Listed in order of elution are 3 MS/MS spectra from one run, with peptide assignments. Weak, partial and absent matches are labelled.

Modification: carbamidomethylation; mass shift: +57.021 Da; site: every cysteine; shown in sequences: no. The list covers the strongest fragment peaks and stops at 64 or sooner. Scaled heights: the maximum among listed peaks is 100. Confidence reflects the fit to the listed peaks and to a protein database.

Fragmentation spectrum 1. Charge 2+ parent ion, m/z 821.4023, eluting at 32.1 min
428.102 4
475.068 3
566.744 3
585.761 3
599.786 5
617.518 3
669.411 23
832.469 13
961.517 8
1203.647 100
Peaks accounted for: 832.469: y7, 961.517: y8, 1203.647: y10
Assignment: MFCNKERLDMAVK [70%]

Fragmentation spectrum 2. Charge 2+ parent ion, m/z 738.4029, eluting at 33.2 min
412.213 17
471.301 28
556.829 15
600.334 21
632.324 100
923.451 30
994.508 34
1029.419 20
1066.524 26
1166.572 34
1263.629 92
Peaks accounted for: 471.301: y4, 632.324: y12^2, 923.451: y8, 994.508: y9, 1166.572: y11, 1263.629: y12
Assignment: LVPTAAAM(ox)FSPNLK [90%]
Mods: oxidation on M8 | Monoisotopic mass: 1474.7854 Da | Precursor mass error: +4.0 ppm | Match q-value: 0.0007

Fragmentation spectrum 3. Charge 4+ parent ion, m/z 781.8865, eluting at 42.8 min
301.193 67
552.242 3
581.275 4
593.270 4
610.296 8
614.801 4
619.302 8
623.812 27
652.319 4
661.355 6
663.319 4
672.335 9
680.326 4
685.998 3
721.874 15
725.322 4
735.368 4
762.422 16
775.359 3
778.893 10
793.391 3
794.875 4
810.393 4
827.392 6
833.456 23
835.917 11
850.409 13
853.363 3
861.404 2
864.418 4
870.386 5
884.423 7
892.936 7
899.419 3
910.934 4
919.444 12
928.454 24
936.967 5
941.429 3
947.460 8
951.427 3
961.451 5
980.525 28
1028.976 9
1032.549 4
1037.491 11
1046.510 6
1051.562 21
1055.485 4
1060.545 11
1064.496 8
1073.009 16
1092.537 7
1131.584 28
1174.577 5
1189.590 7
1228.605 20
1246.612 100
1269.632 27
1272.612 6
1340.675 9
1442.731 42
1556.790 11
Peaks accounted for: no assignments
Assignment: no confident match

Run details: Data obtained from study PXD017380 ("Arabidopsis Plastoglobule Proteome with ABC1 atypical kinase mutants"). Biological source: Arabidopsis thaliana. Recorded for this sample: strain: Col-0; time: 2.5 weeks growth; medium: soil, 16 hour photoperiod. The proteins had been digested by trypsin. Instrument: Q Exactive.